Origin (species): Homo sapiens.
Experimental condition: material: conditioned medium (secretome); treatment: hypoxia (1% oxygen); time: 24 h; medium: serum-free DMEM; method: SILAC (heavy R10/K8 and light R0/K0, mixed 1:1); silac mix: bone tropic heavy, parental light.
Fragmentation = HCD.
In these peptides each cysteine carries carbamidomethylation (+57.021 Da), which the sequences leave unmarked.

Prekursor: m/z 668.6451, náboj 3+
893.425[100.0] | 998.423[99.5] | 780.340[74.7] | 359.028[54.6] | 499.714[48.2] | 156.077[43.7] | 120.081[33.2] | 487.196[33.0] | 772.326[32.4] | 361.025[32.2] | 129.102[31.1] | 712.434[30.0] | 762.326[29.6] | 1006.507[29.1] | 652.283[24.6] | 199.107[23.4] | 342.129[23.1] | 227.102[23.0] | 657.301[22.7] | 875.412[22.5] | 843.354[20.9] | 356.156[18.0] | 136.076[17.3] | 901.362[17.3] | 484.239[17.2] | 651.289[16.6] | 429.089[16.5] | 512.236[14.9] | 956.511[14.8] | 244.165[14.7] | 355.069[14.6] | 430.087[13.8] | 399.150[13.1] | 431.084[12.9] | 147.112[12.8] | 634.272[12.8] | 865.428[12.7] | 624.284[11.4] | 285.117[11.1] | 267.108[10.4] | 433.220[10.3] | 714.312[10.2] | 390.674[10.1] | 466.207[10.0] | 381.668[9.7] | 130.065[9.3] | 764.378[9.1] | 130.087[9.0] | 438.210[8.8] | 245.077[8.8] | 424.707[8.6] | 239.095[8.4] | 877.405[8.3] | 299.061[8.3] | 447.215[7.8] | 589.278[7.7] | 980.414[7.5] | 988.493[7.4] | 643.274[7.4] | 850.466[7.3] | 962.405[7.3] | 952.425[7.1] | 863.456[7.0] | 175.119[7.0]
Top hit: EAQHWQLLPEDGIMAEH
Assignment confidence: 99%
Modifications: none | Theoretical neutral mass: 2002.9207 Da | Precursor error: -3.6 ppm | Explained intensity: 63% | Stretches of unproven order: E1-H4, G12-I13
Interpreted peaks:
893.425[100.0] b7 | 998.423[99.5] y9 | 780.340[74.7] b6 | 359.028[54.6] none | 499.714[48.2] y9^2 | 156.077[43.7] y1 | 120.081[33.2] none | 487.196[33.0] y4 | 772.326[32.4] y7 | 361.025[32.2] none | 129.102[31.1] none | 712.434[30.0] none | 762.326[29.6] b6-H2O | 1006.507[29.1] b8 | 652.283[24.6] b5 | 199.107[23.4] int PE-CO | 342.129[23.1] int PED | 227.102[23.0] int PE | 657.301[22.7] y6 | 875.412[22.5] b7-H2O | 843.354[20.9] none | 356.156[18.0] y3 | 136.076[17.3] none | 901.362[17.3] y8 | 484.239[17.2] none | 651.289[16.6] none | 429.089[16.5] none | 512.236[14.9] int PEDGI | 956.511[14.8] none | 244.165[14.7] none | 355.069[14.6] none | 430.087[13.8] none | 399.150[13.1] int PEDG | 431.084[12.9] none | 147.112[12.8] none | 634.272[12.8] b5-H2O | 865.428[12.7] a7 | 624.284[11.4] a5 | 285.117[11.1] y2 | 267.108[10.4] y2-H2O | 433.220[10.3] none | 714.312[10.2] none | 390.674[10.1] b6^2 | 466.207[10.0] b4 | 381.668[9.7] b6-H2O^2 | 130.065[9.3] none | 764.378[9.1] none | 130.087[9.0] none | 438.210[8.8] b7-H2O^2 | 245.077[8.8] int ED | 424.707[8.6] none | 239.095[8.4] none | 877.405[8.3] none | 299.061[8.3] none | 447.215[7.8] b7^2 | 589.278[7.7] none | 980.414[7.5] y9-H2O | 988.493[7.4] b8-H2O | 643.274[7.4] int PEDGIM | 850.466[7.3] none | 962.405[7.3] none | 952.425[7.1] none | 863.456[7.0] none | 175.119[7.0] none